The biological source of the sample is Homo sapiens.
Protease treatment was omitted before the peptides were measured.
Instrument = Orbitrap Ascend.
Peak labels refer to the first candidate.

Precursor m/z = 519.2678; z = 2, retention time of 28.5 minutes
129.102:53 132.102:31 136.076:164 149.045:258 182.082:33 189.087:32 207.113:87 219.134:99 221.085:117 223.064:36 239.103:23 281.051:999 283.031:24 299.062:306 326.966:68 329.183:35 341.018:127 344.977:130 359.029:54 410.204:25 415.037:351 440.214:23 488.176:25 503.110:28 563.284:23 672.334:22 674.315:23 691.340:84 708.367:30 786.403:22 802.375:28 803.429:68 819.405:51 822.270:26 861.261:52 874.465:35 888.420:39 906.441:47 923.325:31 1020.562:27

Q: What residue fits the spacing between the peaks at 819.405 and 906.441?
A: Taking the difference yields 87.036, in agreement with serine (S), residue mass 87.032.

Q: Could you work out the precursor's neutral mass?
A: The expression (m/z − 1.00728) × 2 evaluates to 1036.521 Da.

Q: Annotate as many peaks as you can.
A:
132.102 → y1 +L
219.134 → y2 +S
803.429 → y7
874.465 → y8 +A
563.284 → b5
691.340 → b6 +Q
819.405 → b7 +Q
410.204 → b7 2+
906.441 → b8 +S
329.183 → y3-H2O
786.403 → y7-NH3
674.315 → b6-NH3
802.375 → b7-NH3
888.420 → b8-H2O
207.113 → a2
136.076 → imm. Y

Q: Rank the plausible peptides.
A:
* YAKEAQQSL (prob. 0.99)

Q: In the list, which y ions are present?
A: y1, y2, y7 and y8.

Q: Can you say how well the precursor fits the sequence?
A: The mass error is +2.0 ppm, as the calculated m/z is 519.2667.

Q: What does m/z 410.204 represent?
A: The annotation at m/z 410.204 is b7 2+, which stands for the first 7 residues (YAKEAQQ), charge 2+.